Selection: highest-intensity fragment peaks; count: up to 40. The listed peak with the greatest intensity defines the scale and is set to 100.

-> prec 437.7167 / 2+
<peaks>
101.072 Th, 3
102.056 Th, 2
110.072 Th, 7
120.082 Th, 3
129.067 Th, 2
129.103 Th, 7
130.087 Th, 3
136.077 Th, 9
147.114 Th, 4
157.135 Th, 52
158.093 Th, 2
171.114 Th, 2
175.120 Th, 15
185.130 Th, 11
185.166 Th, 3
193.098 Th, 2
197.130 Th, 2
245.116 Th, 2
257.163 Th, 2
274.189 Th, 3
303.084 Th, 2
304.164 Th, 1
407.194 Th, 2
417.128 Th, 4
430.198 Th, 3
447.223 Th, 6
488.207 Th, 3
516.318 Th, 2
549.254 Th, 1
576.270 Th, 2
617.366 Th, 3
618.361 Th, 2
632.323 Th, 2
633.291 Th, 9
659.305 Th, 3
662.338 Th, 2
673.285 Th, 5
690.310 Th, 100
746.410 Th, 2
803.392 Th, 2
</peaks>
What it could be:
#1 AIADAEER (confidence 90%)
Elemental formula: C35H59N11O15; Share of listed intensity explained: 66%; Backbone bonds with an ion: 4 of 7; From protein: Dynein axonemal heavy chain 11 (Dnah11, E9Q7N9); Protein positions: 3125-3132; Taxon: Mus musculus; Measured neutral mass: 873.419 Da; Residues whose order the peaks leave open: A3-E6
Fragment assignments: [(102.06, "E immonium"), (157.14, "a2"), (158.09, "y1-NH3"), (175.12, "y1"), (185.13, "b2"), (304.16, "y2"), (673.29, "y6-NH3"), (690.31, "y6"), (803.39, "y7")]

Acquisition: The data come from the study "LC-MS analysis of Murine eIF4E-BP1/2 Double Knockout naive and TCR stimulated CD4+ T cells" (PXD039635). Taxonomy: Mus musculus. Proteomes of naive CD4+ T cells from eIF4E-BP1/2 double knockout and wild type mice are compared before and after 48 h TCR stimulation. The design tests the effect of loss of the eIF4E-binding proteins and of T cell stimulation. Sorted naive CD4+ T cells lysed in RIPA, run into a stacking gel band, reduced, alkylated, trypsin digested; nanoLC (C18, 3 h gradient) on Orbitrap Fusion, HCD. Cleavage enzyme: trypsin. What were the spectra measured on? Orbitrap Fusion.